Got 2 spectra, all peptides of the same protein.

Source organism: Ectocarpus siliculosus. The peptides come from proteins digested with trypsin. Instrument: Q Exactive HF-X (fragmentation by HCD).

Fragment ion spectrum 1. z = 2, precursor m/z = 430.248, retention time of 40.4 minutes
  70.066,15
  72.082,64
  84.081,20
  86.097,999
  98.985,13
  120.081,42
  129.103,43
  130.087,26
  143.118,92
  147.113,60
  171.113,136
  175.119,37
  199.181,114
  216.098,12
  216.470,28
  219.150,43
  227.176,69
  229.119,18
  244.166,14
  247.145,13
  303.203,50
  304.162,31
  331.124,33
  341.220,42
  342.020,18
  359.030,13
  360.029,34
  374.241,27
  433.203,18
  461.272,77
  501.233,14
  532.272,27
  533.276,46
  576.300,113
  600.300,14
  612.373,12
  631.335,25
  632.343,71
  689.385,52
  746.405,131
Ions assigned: y1 at 147.113, y3 at 303.203, y4 at 374.241, y5 at 461.272, y6 at 576.300, y7 at 689.385, y8 at 746.405, b2 at 171.113, y1-H2O at 129.103, y1-NH3 at 130.087, a2 at 143.118, int. SAG at 216.098, int. LD at 229.119, int. DSAG at 331.124, Imm-V at 72.082, Imm-K-NH3 at 84.081, Imm-L/I at 86.097
Proposed peptides:
1) LGLDSAGVK: secure

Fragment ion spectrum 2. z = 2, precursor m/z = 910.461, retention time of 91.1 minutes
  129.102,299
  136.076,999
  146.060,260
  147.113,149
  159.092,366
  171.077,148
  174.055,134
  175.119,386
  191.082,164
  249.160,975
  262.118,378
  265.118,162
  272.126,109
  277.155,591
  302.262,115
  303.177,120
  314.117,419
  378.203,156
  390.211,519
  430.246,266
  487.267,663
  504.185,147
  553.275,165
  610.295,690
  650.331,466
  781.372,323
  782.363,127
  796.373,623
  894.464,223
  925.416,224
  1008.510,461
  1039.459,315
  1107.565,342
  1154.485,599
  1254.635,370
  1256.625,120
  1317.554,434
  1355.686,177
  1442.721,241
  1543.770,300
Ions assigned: y1 at 147.113, y3 at 430.246, y4 at 487.267, y5 at 650.331, y6 at 781.372, y7 at 894.464, y9 at 1107.565, y10 at 1254.635, y11 at 1355.686, y12 at 1442.721, y13 at 1543.770, b2 at 277.155, b3 at 378.203, y1-H2O at 129.102, a2 at 249.160, int. YT at 265.118, Imm-Y at 136.076, Imm-W at 159.092
Proposed peptides:
1) IYTSTFVNLMYGPWK: secure

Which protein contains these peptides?
glutathione-disulfide reductase (GSR, D7G8E2).

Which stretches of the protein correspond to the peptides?
LGLDSAGVK (127-135), IYTSTFVNLMYGPWK (227-241).

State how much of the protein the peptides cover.
24 of 323 amino acid residues (7%).